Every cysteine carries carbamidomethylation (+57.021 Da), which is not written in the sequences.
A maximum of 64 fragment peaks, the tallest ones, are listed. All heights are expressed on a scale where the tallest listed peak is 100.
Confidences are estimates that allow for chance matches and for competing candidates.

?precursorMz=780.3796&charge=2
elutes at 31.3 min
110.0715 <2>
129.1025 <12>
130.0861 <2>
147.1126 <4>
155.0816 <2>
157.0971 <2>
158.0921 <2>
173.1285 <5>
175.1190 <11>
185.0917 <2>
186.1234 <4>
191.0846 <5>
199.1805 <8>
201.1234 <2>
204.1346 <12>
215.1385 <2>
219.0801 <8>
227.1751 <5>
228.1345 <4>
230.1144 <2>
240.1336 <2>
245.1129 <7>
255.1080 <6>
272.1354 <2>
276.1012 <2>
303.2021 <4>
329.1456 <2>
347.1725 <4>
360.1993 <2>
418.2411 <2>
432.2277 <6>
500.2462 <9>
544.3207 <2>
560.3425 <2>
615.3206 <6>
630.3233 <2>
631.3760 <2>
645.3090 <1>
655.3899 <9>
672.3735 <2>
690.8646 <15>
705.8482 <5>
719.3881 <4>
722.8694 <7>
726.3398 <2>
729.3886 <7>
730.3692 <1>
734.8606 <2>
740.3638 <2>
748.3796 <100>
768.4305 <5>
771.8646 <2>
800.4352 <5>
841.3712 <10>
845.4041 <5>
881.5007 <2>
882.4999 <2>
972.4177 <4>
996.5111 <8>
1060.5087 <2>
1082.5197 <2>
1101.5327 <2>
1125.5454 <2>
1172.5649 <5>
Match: DRVEPEDLQM[Oxidation]GVR
Posterior probability: 0.99
PTMs: oxidation on M10 | Calculated mass: 1558.7410 Da | Intensity explained: 52% | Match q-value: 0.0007 | Taxon: Phaeocystis antarctica | Precursor neutral mass: 1558.745 Da | Order not fixed by the main ion series: V3-E4, P5-E6, L8-Q9, M10-V12
Interpreted peaks:
110.0715 <2> <?>
129.1025 <12> <?>
130.0861 <2> <?>
147.1126 <4> <?>
155.0816 <2> <?>
157.0971 <2> <?>
158.0921 <2> <y_1-NH3>
173.1285 <5> <?>
175.1190 <11> <y_1>
185.0917 <2> <?>
186.1234 <4> <?>
191.0846 <5> <?>
199.1805 <8> <?>
201.1234 <2> <?>
204.1346 <12> <?>
215.1385 <2> <?>
219.0801 <8> <?>
227.1751 <5> <?>
228.1345 <4> <?>
230.1144 <2> <?>
240.1336 <2> <?>
245.1129 <7> <?>
255.1080 <6> <b_2-NH3>
272.1354 <2> <b_2>
276.1012 <2> <?>
303.2021 <4> <?>
329.1456 <2> <?>
347.1725 <4> <?>
360.1993 <2> <y_6 2+>
418.2411 <2> <?>
432.2277 <6> <?>
500.2462 <9> <b_4>
544.3207 <2> <?>
560.3425 <2> <?>
615.3206 <6> <?>
630.3233 <2> <?>
631.3760 <2> <?>
645.3090 <1> <?>
655.3899 <9> <y_6-CH4SO>
672.3735 <2> <?>
690.8646 <15> <y_12-CH4SO 2+>
705.8482 <5> <?>
719.3881 <4> <y_6>
722.8694 <7> <y_12 2+>
726.3398 <2> <b_6>
729.3886 <7> <?>
730.3692 <1> <?>
734.8606 <2> <?>
740.3638 <2> <?>
748.3796 <100> <precursor-CH4SO 2+>
768.4305 <5> <?>
771.8646 <2> <precursor-NH3 2+>
800.4352 <5> <?>
841.3712 <10> <b_7>
845.4041 <5> <?>
881.5007 <2> <?>
882.4999 <2> <?>
972.4177 <4> <?>
996.5111 <8> <y_9-CH4SO>
1060.5087 <2> <y_9>
1082.5197 <2> <b_9>
1101.5327 <2> <?>
1125.5454 <2> <?>
1172.5649 <5> <?>

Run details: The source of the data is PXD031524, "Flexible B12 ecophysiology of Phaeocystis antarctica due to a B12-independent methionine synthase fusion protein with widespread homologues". In terms of species, the sample is from Phaeocystis antarctica. For digestion, trypsin was used. The instrument used was Q Exactive.